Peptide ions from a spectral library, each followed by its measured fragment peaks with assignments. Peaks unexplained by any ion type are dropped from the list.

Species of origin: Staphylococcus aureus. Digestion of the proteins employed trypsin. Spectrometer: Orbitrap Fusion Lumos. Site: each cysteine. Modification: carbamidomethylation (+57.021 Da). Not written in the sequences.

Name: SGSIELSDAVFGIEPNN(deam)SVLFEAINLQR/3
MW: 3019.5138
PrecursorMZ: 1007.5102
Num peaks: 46
120.080 116 F immonium
171.112 42 internal AV
175.119 93 y1
187.071 58 internal DA
201.123 52 internal SI
212.102 95 internal PN
213.159 43 internal VL
215.139 79 internal IE-CO
227.103 33 internal EP
243.134 73 internal IE
286.141 46 internal DAV
300.156 86 internal GIE
303.176 74 y2
327.130 51 internal PNN(deam)
327.168 35 b4-H2O
330.168 42 internal SIE
414.165 57 internal PNN(deam)S
416.263 52 y3
474.219 80 b5
530.304 166 y4
569.300 45 b6-H2O
587.306 54 b6
643.389 180 y5
714.425 391 y6
771.359 108 b8-H2O
789.357 45 b8
842.396 108 b9-H2O
843.466 461 y7
860.401 178 b9
941.455 144 b10-H2O
959.460 135 b10
990.536 999 y8
1103.619 902 y9
1145.542 65 b12-H2O
1163.563 108 b12
1202.687 379 y10
1276.639 44 b13
1289.716 399 y11
1386.742 148 y12-H2O
1387.726 117 y12-NH3
1404.746 248 y12
1501.746 105 y13-NH3
1518.783 145 y13
1598.825 77 y14-NH3
1615.839 985 y14
1744.891 46 y15
Chance of being right: 0.95

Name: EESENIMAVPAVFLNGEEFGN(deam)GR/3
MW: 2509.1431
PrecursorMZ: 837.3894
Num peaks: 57
120.081 224 F immonium
141.102 79 internal PA-CO
169.097 236 internal PA
175.119 78 y1
199.072 31 internal ES-H2O
200.139 29 internal NI-CO
217.081 34 internal ES
228.135 38 internal NI
232.140 568 y2
233.165 87 internal FL-CO
244.093 28 internal EN
247.144 33 internal VF
259.092 33 b2
261.160 54 internal FL
268.166 266 internal AVP
301.114 29 internal NGE
316.170 29 internal IMA
328.116 30 b3-H2O
329.157 35 y3-H2O
331.125 84 internal SEN
347.168 64 y3
404.189 131 y4
415.234 100 internal IMAV
444.210 42 internal SENI
457.157 35 b4-H2O
551.257 251 y5
571.200 58 b5-H2O
572.187 34 b5-NH3
589.206 38 b5
642.357 34 internal PAVFLN
674.296 31 a6
680.299 249 y6
684.284 271 b6-H2O
702.294 131 b6
754.364 38 y14^2+
809.347 101 y7
815.322 57 b7-H2O
833.332 29 b7
866.362 550 y8
886.361 71 b8-H2O
887.343 110 b8-NH3
904.365 197 b8
962.399 31 y9-H2O
963.379 217 y9-NH3
980.405 999 y9
1003.436 321 b9
1076.469 119 y10-NH3
1093.488 567 y10
1171.534 53 b11
1223.529 128 y11-NH3
1240.556 690 y11
1322.612 38 y12-NH3
1339.625 184 y12
1410.675 64 y13
1489.714 133 y14-H2O
1490.682 80 y14-NH3
1507.711 502 y14
Chance of being right: 0.99